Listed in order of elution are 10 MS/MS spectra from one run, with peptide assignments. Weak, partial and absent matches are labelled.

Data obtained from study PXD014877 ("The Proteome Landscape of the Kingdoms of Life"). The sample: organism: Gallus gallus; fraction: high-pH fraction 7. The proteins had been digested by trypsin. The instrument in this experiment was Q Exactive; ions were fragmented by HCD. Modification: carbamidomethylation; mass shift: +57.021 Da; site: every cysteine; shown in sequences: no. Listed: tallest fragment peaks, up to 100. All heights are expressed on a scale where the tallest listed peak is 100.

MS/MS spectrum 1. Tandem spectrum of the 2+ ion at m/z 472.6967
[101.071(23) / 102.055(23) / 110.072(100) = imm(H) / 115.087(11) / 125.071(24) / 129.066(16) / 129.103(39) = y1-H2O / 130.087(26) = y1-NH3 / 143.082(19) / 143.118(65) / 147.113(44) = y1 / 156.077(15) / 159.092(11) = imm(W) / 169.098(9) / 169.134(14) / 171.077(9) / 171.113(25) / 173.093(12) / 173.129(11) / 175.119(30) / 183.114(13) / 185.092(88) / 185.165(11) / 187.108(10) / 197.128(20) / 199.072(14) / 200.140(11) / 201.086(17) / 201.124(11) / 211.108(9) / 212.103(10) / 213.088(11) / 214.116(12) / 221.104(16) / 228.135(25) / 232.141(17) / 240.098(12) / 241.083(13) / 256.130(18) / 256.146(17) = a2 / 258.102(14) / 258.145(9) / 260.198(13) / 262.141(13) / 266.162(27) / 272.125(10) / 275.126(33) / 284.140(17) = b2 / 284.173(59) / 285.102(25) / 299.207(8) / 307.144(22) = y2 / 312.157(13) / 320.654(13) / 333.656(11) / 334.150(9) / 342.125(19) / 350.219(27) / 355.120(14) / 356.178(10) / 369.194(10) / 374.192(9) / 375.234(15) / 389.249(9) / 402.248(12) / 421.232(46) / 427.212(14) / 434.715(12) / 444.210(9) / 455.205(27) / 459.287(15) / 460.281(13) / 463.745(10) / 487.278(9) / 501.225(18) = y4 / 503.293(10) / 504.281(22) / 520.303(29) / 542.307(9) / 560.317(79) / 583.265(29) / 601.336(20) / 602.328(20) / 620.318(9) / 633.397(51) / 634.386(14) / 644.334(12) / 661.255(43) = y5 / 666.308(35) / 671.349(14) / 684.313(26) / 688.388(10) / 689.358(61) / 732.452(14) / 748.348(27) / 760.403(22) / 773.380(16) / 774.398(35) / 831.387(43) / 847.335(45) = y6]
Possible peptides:
- PWCGHCK, probability 0.90
Elemental formula: C40H57N13O10S2
Calculated mass: 943.3793 Da
Mass error: -0.5 ppm
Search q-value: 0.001

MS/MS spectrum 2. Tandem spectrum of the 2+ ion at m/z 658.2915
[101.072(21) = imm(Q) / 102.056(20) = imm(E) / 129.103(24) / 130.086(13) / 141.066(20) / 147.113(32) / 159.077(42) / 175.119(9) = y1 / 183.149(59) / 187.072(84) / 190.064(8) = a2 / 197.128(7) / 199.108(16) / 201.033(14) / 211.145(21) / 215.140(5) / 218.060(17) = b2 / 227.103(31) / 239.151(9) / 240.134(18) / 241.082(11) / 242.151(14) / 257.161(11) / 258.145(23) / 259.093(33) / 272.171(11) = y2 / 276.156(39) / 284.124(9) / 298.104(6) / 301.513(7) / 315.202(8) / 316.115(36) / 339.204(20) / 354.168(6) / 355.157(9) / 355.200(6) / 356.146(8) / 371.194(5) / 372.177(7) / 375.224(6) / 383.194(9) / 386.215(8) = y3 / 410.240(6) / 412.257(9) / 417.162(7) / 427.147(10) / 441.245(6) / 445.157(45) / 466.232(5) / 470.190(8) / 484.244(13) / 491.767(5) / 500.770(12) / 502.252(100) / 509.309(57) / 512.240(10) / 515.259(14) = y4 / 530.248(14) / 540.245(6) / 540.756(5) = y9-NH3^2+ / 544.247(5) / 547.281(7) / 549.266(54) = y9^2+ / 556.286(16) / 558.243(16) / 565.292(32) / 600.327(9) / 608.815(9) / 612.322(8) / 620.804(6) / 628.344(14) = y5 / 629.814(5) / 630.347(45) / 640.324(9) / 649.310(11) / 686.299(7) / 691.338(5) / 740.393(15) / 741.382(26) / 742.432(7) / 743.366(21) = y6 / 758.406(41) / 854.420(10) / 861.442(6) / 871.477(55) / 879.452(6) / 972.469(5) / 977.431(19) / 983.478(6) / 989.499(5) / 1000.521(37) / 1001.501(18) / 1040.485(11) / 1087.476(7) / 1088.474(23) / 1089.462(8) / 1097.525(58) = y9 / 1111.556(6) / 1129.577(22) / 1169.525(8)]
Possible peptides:
- GCPEQDIENPR isolated at M+1, probability 0.90
Elemental formula: C52H83N17O21S
Calculated mass: 1313.5670 Da
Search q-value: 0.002

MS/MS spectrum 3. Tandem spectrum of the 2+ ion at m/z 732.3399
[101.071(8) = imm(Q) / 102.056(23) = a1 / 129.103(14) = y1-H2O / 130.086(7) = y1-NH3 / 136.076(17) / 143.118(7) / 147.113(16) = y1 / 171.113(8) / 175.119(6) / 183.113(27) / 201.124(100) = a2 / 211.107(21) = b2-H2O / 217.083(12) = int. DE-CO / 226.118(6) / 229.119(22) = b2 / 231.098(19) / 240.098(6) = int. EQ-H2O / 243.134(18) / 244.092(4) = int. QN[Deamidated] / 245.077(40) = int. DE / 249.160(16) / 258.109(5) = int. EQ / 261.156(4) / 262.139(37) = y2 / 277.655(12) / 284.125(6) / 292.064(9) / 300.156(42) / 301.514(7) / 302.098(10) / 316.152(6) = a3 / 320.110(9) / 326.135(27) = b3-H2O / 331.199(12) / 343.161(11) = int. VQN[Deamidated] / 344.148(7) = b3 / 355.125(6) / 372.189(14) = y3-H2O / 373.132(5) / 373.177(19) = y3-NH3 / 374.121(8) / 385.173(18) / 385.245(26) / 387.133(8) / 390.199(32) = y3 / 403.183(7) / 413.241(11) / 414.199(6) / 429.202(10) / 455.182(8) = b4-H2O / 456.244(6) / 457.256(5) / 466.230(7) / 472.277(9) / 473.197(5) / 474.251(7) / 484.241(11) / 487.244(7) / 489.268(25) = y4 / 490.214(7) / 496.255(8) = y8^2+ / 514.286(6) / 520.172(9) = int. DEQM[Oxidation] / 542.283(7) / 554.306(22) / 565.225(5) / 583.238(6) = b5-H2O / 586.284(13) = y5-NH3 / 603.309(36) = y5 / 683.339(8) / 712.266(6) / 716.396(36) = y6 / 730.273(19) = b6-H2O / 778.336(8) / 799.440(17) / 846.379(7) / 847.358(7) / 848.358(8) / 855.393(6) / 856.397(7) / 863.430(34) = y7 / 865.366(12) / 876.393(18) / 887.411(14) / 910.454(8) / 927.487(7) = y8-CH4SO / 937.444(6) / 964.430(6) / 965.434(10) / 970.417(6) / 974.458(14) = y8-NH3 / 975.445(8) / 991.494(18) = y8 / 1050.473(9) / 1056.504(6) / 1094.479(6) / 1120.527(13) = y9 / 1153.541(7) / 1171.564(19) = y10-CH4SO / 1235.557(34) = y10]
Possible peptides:
- EVDEQM[Oxidation]INVQN[Deamidated]K, probability 0.50
- EVDEQM[Oxidation]LNVQN[Deamidated]K, probability 0.50
I/L variants: identical fragment masses.

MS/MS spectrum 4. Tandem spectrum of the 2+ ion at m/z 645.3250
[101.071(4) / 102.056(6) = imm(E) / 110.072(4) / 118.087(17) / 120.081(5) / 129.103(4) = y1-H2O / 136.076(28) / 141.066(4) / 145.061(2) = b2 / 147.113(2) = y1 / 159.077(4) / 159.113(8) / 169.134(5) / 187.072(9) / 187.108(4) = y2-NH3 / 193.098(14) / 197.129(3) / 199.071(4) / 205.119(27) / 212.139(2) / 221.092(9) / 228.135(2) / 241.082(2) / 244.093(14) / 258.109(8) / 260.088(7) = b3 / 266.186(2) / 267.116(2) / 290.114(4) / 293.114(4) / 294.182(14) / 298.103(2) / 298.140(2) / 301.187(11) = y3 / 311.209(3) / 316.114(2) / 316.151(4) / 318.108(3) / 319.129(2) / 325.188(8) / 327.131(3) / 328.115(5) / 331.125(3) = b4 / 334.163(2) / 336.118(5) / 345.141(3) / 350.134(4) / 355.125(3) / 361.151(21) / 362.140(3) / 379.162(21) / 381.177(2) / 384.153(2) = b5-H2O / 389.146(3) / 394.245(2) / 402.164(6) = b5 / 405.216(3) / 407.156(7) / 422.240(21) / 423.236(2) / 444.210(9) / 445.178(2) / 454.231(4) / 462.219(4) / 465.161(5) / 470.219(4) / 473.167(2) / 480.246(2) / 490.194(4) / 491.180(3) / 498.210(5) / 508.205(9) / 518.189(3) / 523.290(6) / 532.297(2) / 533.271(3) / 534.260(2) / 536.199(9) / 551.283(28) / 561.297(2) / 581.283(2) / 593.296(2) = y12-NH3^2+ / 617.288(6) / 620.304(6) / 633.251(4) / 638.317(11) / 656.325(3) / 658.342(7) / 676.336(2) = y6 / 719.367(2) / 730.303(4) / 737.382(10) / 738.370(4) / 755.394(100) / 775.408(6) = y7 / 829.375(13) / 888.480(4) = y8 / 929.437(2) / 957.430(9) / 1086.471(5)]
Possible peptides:
- SGDAAIVEM[Oxidation]VPGK, probability 0.60
- SGDAAIVDM[Oxidation]IPGK, probability 0.20
- something else, probability 0.20
Different peptides fit this precursor.

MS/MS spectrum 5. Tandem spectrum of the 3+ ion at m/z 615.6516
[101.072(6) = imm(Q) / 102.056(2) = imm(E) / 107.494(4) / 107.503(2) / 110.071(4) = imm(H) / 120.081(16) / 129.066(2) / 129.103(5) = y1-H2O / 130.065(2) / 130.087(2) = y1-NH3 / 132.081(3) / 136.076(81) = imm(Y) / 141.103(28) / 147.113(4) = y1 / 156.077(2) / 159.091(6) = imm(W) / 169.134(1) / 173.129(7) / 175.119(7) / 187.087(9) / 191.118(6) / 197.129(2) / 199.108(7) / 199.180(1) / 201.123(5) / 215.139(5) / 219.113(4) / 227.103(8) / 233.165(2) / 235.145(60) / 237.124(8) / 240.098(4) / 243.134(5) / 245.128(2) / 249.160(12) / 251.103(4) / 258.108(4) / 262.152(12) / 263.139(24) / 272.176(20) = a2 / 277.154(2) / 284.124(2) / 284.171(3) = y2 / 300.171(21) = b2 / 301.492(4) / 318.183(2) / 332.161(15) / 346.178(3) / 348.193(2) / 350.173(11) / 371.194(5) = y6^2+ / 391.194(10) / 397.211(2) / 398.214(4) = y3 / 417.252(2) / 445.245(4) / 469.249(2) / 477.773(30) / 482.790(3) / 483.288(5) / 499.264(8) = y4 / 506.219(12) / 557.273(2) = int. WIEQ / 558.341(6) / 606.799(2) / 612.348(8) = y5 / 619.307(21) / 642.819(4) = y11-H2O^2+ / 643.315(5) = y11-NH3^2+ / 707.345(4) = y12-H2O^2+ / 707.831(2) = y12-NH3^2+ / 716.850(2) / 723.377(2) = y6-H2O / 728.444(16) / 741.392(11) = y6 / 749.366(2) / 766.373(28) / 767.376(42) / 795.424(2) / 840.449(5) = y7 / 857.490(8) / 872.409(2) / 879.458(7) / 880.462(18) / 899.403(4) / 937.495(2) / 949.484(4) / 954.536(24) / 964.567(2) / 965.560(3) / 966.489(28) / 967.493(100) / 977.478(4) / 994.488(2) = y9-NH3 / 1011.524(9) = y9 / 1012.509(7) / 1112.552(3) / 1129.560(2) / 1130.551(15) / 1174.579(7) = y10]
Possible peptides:
- LWIEQYGNVEITNHK isolated at M+1, probability 0.99
Elemental formula: C84H126N22O25
Calculated mass: 1842.9264 Da
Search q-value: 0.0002

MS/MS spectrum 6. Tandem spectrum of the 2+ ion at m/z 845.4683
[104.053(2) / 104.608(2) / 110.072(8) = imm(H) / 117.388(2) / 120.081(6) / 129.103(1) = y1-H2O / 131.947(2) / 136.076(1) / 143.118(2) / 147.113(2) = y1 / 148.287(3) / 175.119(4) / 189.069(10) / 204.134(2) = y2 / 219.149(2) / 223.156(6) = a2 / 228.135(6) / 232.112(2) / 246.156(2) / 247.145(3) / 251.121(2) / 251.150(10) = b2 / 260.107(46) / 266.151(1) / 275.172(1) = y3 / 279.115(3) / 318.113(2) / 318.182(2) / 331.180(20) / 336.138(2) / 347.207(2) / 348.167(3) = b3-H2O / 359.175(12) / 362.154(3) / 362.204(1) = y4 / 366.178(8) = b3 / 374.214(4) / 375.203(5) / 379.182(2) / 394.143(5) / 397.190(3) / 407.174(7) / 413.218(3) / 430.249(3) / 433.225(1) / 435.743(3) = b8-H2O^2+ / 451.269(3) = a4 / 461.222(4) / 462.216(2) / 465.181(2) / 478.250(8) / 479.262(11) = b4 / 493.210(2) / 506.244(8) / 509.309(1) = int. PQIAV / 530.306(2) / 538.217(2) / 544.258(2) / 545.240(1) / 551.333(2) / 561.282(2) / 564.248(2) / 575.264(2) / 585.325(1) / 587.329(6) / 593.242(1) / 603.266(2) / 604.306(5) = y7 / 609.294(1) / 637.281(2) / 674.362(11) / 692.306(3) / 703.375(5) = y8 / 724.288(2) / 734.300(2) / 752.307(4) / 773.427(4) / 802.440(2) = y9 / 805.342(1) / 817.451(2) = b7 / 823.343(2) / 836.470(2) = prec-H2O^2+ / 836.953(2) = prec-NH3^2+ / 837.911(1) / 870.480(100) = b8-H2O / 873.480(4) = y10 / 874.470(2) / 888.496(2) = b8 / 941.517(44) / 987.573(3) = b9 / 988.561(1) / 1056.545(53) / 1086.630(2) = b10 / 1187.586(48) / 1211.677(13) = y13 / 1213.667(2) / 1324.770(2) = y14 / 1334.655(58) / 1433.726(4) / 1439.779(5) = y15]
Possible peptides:
- HLDLPQIAVVGGQSAGK, probability 0.99
Elemental formula: C74H124N22O23
Calculated mass: 1688.9210 Da
Mass error: +0.6 ppm
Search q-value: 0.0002

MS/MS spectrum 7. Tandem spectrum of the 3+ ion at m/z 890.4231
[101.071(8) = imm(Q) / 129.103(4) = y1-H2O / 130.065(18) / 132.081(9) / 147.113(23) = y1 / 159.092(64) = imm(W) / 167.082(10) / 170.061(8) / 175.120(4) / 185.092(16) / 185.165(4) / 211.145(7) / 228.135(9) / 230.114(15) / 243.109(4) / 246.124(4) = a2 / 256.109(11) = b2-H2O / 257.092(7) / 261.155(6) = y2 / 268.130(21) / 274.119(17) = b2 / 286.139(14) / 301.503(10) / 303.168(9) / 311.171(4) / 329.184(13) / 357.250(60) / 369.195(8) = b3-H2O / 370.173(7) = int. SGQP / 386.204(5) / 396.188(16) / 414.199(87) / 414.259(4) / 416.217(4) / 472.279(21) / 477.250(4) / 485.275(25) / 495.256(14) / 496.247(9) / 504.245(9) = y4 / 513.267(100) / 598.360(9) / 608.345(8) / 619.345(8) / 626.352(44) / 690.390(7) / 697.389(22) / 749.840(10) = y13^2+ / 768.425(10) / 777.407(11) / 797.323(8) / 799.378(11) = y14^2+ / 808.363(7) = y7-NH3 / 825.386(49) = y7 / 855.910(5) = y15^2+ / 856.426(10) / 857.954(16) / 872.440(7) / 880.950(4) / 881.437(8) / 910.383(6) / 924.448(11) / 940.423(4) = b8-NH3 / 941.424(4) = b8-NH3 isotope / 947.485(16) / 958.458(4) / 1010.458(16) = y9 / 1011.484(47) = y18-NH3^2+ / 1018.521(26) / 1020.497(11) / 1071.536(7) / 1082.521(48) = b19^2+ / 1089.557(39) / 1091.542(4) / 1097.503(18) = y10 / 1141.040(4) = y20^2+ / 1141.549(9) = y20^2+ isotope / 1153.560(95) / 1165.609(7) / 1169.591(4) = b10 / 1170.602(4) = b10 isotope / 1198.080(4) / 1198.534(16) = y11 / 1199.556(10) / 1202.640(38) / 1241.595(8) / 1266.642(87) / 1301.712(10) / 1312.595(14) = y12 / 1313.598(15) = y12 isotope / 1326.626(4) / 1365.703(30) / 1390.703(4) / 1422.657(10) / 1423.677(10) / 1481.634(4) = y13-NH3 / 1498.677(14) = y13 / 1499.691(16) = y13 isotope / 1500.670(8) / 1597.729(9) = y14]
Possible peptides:
- WSLNQNDVIVWNTSGQPSHNENK isolated at M+2, probability 0.90
Elemental formula: C115H171N35O39
Calculated mass: 2666.2473 Da
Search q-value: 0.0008

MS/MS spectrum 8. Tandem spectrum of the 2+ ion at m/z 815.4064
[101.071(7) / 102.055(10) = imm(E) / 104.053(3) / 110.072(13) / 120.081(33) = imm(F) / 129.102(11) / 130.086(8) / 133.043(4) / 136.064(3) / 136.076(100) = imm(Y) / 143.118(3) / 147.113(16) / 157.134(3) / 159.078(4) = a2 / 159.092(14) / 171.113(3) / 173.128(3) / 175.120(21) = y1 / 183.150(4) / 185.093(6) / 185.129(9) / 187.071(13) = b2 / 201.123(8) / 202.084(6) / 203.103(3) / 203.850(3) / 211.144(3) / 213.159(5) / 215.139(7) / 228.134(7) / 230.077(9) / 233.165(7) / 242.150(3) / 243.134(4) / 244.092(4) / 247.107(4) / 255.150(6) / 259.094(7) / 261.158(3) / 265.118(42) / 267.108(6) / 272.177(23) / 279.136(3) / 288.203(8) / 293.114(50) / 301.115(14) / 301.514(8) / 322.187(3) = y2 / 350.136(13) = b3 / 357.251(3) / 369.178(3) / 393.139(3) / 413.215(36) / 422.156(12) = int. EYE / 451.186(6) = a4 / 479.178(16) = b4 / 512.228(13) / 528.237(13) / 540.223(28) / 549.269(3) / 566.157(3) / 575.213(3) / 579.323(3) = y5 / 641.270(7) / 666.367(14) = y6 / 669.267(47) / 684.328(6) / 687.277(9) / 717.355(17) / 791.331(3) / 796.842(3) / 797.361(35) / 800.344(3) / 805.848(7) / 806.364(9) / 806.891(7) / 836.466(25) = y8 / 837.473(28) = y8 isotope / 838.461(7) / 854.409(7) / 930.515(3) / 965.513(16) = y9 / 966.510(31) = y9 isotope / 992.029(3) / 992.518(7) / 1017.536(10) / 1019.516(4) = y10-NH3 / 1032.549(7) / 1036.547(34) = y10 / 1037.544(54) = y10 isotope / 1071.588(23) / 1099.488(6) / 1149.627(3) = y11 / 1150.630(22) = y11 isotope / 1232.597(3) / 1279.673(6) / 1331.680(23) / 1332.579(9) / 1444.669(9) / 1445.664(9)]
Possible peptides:
- GEYEIAEGISSAVFR isolated at M+2, probability 0.99
Elemental formula: C72H110N18O25
Calculated mass: 1626.7890 Da
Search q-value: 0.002

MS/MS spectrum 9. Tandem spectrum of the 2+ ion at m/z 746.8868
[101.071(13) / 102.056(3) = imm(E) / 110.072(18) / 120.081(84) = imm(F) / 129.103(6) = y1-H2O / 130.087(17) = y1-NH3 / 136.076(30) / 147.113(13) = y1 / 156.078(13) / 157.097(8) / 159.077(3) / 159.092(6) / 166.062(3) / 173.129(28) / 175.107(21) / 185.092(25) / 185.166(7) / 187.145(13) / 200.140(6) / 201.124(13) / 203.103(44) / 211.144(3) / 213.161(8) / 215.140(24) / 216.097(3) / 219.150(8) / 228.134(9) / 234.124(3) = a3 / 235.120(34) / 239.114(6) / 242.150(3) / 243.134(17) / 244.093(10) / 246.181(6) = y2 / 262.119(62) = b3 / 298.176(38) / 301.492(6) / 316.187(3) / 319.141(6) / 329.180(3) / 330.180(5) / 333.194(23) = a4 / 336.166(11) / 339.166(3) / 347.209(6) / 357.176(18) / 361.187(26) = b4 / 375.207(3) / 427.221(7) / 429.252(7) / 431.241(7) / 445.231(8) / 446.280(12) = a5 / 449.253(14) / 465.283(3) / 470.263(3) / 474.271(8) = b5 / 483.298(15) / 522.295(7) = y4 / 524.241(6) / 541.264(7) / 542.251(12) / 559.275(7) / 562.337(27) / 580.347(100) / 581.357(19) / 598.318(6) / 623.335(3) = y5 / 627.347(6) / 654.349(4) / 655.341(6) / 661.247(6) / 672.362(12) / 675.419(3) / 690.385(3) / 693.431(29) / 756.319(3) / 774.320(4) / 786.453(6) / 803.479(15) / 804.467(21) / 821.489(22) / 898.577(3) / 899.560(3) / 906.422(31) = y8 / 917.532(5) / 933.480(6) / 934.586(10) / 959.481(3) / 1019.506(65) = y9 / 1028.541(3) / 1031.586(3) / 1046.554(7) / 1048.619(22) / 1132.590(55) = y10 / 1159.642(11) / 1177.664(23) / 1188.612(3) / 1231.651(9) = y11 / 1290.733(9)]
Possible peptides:
- GGFVLLD[Dehydrated]GETFEVK, probability 0.60
- GGFVLLDGE[Dehydrated]TFEVK, probability 0.20
- GGFVLLDGET[Dehydrated]FEVK, probability 0.05
Positional isomers that this scan does not fully resolve.

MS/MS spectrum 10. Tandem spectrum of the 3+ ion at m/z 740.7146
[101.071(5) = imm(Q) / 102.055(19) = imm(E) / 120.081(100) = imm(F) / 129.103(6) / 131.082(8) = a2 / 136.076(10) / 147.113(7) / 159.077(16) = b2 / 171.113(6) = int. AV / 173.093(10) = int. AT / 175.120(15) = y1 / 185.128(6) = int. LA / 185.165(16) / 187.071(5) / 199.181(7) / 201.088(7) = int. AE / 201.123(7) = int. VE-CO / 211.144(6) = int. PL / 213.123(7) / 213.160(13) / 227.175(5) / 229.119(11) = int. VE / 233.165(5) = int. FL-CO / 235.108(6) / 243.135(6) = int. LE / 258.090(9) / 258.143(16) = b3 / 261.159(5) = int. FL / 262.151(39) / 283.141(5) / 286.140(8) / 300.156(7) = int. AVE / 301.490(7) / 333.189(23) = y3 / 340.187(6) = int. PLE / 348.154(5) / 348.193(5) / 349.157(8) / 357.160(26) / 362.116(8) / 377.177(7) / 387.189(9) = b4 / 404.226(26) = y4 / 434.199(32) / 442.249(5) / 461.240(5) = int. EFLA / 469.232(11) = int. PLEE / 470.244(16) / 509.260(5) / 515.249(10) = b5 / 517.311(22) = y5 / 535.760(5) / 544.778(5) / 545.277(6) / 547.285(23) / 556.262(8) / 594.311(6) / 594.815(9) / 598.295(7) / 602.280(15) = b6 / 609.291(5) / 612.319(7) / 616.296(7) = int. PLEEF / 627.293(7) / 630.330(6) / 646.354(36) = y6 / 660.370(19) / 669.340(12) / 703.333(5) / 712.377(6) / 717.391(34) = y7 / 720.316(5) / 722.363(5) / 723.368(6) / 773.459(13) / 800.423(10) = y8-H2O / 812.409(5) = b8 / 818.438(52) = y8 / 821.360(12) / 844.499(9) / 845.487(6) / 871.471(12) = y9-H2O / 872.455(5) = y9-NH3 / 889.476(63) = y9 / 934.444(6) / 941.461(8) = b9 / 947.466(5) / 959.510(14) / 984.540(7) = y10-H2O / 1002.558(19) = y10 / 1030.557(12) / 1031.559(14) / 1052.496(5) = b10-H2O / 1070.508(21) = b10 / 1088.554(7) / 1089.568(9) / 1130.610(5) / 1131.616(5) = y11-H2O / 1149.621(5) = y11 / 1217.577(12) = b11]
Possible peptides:
- SAVEQSPLEEFLATAELAGTR isolated at M+1, probability 0.99
Elemental formula: C96H155N25O35
Calculated mass: 2218.1117 Da
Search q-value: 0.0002